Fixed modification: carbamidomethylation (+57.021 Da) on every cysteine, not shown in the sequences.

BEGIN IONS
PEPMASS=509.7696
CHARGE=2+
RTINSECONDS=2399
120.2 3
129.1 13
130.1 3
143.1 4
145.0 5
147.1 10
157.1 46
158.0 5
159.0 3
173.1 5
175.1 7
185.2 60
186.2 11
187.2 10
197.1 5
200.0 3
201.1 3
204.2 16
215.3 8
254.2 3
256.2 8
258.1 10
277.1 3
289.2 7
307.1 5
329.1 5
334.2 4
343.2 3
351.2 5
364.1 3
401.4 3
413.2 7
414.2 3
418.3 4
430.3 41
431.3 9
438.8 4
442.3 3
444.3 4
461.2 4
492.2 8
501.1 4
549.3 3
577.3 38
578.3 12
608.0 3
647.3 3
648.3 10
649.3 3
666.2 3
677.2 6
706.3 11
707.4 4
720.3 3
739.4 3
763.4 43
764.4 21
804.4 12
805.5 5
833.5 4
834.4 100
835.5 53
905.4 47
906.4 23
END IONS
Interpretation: IAAGEFPSAR
P(correct): 0.99
Modified residues: none | Precursor error: +0.3 ppm | Cleavages seen: 7 of 9 | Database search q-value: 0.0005 | Neutral mass: 1017.525 Da
Assignments:
immonium F: 120.2
a2 or y1-H2O: 157.1
y1: 175.1
b2: 185.2
b3: 256.2
y5 2+: 289.2
y4-NH3: 413.2
y4: 430.3
y4 isotope: 431.3
b5: 442.3
y5: 577.3
y5 isotope: 578.3
y6: 706.3
y6 isotope: 707.4
y7: 763.4
y7 isotope: 764.4
y8: 834.4
y8 isotope: 835.5
y9: 905.4
y9 isotope: 906.4

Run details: Proteins were cut into peptides with trypsin. Instrument = Orbitrap Fusion; fragmentation = HCD. Fragment masses are of low resolution, good to about 0.5 m/z.